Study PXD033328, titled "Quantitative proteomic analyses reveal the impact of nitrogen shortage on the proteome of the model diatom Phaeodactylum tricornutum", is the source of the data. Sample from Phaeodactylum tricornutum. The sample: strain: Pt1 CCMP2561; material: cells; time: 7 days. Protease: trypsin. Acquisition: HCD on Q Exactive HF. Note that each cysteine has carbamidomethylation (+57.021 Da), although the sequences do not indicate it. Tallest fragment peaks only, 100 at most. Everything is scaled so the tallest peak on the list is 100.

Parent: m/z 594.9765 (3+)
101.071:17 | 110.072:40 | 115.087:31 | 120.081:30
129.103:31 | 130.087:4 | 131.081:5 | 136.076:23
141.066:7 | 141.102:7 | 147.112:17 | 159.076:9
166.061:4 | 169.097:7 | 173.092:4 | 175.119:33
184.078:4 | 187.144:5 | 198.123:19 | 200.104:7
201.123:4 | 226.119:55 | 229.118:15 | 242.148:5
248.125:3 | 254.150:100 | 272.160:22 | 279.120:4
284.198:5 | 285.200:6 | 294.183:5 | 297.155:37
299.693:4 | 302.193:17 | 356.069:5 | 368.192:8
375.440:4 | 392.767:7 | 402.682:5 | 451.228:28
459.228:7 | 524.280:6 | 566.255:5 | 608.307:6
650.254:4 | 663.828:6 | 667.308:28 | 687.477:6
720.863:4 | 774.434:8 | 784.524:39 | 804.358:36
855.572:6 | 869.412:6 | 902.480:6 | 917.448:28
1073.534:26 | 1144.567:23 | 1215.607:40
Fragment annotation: y1 = 175.119, y3 = 451.228, y3^2+ = 226.119, y4 = 566.255, y5 = 667.308, y6 = 804.358, y6^2+ = 402.682, y7 = 917.448, y7^2+ = 459.228, y9 = 1073.534, y10 = 1144.567, y11 = 1215.607, y11^2+ = 608.307, y13^2+ = 720.863, b2 = 159.076, b3 = 272.160, y12-NH3^2+ = 663.828, b2-H2O = 141.066, b3-H2O = 254.150, a2 = 131.081, internal AP-CO = 141.102, internal AP = 169.097, internal QA = 200.104, internal APQ = 297.155, internal APQA = 368.192, internal PQAAGV = 524.280, immonium Q = 101.071, immonium H = 110.072, immonium F = 120.081
Sequence: GTLAPQAAGVIHTDFER
Posterior probability: 0.99
Could also be: none
Mods: none
Elemental formula: C78H123N23O25
Monoisotopic mass: 1781.9060 Da
Error: +0.9 ppm
Share of listed intensity explained: 68%
Cleavages seen: 12 of 16
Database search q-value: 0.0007
Species: Phaeodactylum tricornutum
Neutral mass: 1781.908 Da